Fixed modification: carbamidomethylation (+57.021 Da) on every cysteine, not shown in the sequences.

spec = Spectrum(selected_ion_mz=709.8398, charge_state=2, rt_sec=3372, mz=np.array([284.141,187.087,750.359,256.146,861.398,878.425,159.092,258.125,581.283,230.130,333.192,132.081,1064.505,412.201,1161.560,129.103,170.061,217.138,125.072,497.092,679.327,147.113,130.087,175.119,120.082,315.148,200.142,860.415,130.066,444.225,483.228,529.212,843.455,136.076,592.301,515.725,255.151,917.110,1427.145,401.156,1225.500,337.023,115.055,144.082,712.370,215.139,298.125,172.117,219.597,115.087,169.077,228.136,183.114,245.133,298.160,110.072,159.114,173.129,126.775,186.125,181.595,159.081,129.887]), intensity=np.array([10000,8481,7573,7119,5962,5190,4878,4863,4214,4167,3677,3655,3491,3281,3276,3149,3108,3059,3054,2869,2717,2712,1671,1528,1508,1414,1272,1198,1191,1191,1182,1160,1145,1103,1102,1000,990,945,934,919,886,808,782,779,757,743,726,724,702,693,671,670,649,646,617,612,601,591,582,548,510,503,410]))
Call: AWPWQASMQWK - 0.98
Precursor error: +3.5 ppm
Explained intensity: 60%
From protein: Transmembrane protease serine 11B (TMPRSS11B, Q86T26)
Position in protein: 195-205
Neutral mass: 1417.665 Da
Residues whose order the peaks leave open: A1-W2, S7-Q9
Assignments:
129.10,y_1-H2O
130.09,y_1-NH3
147.11,y_1
159.09,imm(W)
230.13,a_2
256.15,internal WP-CO
258.13,b_2
284.14,internal WP
315.15,internal WQ
333.19,y_2
412.20,internal PWQ
444.23,y_3-NH3
581.28,y_9²⁺
679.33,y_5
750.36,y_6
860.42,y_7-H2O
861.40,y_7-NH3
878.43,y_7
1064.51,y_8
1161.56,y_9

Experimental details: Sample organism: Homo sapiens. Ion dissociation was performed by HCD.